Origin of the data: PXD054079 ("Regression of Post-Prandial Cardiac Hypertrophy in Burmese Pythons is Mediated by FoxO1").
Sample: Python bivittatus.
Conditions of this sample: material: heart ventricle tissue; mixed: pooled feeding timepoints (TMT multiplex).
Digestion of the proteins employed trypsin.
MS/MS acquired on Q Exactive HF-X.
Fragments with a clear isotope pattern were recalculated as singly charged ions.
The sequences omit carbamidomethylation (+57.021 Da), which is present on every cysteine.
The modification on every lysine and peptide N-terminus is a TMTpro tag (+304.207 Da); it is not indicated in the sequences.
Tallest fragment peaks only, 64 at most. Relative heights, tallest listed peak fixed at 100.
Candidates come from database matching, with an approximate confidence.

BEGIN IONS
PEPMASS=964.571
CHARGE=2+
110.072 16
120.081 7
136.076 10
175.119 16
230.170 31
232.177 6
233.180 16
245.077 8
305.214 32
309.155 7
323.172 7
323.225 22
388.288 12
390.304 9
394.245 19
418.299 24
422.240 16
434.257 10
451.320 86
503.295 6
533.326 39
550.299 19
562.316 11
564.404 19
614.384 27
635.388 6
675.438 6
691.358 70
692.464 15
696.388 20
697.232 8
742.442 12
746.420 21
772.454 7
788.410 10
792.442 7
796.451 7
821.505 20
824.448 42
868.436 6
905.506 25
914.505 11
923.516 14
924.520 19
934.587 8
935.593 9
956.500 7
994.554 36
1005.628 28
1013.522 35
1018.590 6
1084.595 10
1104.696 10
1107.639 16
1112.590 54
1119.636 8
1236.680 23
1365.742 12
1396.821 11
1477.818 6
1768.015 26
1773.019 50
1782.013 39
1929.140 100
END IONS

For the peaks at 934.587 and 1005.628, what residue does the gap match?
A residue mass of 71.037, that of alanine (A), matches the observed gap of 71.041.

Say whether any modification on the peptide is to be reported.
Yes, modified as follows: deamidation on Q8.

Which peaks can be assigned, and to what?
y1	451.320
y2	564.404
y3	692.464
y4	821.505
y5	934.587
y6	1005.628
y7	1104.696
b1	418.299
b2	533.326
b3	696.388
b4	824.448
b5	923.516
b6	994.554
b7	1107.639
b8	1236.680
b10	1477.818
y3-NH3	675.438
b5-H2O	905.506
a1	390.304
a4	796.451
imm. Y	136.076
whole tag	305.214
y5 isotope	935.593

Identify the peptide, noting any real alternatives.
LDYQVALQ(deam)QLK
Estimated confidence: firm, 99%
Close rivals: n/a

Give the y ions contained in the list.
y1, y2, y3, y4, y5, y6 and y7.